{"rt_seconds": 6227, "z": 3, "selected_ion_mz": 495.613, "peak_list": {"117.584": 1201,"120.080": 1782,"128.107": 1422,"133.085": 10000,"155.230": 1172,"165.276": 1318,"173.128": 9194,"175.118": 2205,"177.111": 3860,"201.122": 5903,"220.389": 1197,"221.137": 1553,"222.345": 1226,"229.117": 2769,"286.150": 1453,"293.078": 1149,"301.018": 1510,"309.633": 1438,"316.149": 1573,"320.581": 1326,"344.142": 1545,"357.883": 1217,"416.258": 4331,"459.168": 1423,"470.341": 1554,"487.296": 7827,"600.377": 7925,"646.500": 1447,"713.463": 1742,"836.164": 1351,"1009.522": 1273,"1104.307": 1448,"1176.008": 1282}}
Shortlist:
#1 SIDLDDLLLALQR [confident, 99%]
Modified residues: none; Formula: C65H113N17O22; Calculated monoisotopic mass: 1483.8246 Da; Matched intensity: 55%; Backbone bonds with an ion: 7 of 12; Protein: Sigma-54 dependent transcriptional regulator (atoC, A0A0K2GEN3); Position in protein: 104-116; Organism: Nitrospira moscoviensis; Measured neutral mass: 1483.817 Da; Order taken from the database: S1-I2, L4-L7, L11-Q12
Ion assignments:
a2: 173.13
y1: 175.12
b2: 201.12
internal ID: 229.12
y2-NH3: 286.15
b3: 316.15
internal DLD: 344.14
y3: 416.26
internal DLDD: 459.17
y4: 487.30
y5: 600.38
y6: 713.46

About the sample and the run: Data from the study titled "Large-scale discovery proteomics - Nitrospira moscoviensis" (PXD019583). Organism(s): Nitrospira moscoviensis. Conditions of this sample: run type: fraction series; strain: M-1; genome: NZ_CP011801.1; material: cells; medium: NOB mineral salts medium with nitrite; setting: membrane bioreactor, steady state; extract: soluble protein fraction, high pH reversed-phase fractionated; fraction: high pH fraction 7. Digested with trypsin. For these measurements the instrument was Q Exactive.